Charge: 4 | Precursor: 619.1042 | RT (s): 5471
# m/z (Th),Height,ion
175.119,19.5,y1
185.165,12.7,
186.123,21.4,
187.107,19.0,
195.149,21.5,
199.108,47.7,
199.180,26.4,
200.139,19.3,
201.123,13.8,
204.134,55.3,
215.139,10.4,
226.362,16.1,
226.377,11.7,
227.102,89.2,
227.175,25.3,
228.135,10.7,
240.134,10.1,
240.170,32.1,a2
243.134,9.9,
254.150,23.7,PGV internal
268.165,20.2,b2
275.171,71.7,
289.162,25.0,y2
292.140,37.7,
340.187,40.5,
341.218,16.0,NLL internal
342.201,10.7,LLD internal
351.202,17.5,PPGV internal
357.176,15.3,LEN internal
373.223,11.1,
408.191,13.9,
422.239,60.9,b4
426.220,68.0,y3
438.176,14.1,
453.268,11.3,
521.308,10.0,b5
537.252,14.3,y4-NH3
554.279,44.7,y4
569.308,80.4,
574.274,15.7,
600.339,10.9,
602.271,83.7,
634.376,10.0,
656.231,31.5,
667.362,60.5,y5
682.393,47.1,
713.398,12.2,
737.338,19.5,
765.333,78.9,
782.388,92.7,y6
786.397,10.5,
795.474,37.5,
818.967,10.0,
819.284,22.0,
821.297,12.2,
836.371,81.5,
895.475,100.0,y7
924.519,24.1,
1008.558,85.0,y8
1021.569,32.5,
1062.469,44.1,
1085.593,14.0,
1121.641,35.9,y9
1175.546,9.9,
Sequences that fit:
1. (+57.02)-IPPGVFSKLENLLLLDLQHNR: 0.70
2. something else: 0.30

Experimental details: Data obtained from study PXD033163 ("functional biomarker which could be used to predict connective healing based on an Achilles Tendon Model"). Sample: Homo sapiens. The sample: material: Achilles tendon biopsy; clinical group: acute Achilles tendon rupture; method: C18 nanoLC, Q Exactive HF, data-dependent HCD. Proteolytic enzyme: trypsin. Fragment ions were generated by HCD.